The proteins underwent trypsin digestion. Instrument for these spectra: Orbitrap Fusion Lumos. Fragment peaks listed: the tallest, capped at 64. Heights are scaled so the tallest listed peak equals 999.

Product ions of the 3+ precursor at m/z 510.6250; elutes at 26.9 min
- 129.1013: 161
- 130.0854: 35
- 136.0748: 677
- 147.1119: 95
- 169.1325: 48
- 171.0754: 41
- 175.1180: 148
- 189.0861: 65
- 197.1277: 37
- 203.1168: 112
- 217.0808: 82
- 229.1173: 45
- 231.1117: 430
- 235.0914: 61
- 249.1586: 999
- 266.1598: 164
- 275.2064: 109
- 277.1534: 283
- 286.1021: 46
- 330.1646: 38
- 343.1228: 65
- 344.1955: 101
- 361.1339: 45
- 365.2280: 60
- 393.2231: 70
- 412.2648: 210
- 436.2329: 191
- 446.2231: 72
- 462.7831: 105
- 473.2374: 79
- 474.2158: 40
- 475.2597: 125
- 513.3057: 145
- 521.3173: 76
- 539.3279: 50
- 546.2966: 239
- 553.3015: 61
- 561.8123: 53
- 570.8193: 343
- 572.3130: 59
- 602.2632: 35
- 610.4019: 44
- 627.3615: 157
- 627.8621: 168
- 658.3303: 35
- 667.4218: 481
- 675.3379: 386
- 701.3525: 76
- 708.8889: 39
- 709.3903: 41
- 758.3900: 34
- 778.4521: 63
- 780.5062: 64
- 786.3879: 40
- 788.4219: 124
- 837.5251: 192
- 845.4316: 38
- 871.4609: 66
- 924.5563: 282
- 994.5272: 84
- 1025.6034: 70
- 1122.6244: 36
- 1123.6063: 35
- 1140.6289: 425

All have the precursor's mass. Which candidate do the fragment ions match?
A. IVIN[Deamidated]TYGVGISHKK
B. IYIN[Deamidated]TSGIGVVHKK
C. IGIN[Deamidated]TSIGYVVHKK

Pick B, IYIN[Deamidated]TSGIGVVHKK.

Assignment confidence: 0.99
Identified fragments:
| m/z | ion |
|---|---|
| 129.1013 | y(1)-H2O |
| 130.0854 | y(1)-NH3 |
| 136.0748 | imm. Y |
| 147.1119 | y(1) |
| 171.0754 | internal-TS-H2O |
| 189.0861 | internal-TS |
| 217.0808 | internal-N[Deamidated]T |
| 229.1173 | internal-IN[Deamidated] |
| 249.1586 | a(2) |
| 266.1598 | internal-HK |
| 275.2064 | y(2) |
| 277.1534 | b(2) |
| 330.1646 | internal-IN[Deamidated]T |
| 361.1339 | internal-N[Deamidated]TSG |
| 365.2280 | internal-VHK |
| 393.2231 | internal-GVVH |
| 412.2648 | y(3) |
| 462.7831 | y(9)^2+ |
| 513.3057 | y(10)^2+ |
| 561.8123 | y(11)-H2O^2+ |
| 570.8193 | y(11)^2+ |
| 610.4019 | y(5) |
| 627.3615 | y(12)^2+ |
| 627.8621 | y(12)^2+ 13C |
| 667.4218 | y(6) |
| 675.3379 | b(6)-H2O |
| 708.8889 | y(13)^2+ |
| 709.3903 | y(13)^2+ 13C |
| 780.5062 | y(7) |
| 837.5251 | y(8) |
| 845.4316 | b(8)-H2O |
| 924.5563 | y(9) |
| 1025.6034 | y(10) |
| 1122.6244 | y(11)-H2O |
| 1123.6063 | y(11)-NH3 |
| 1140.6289 | y(11) |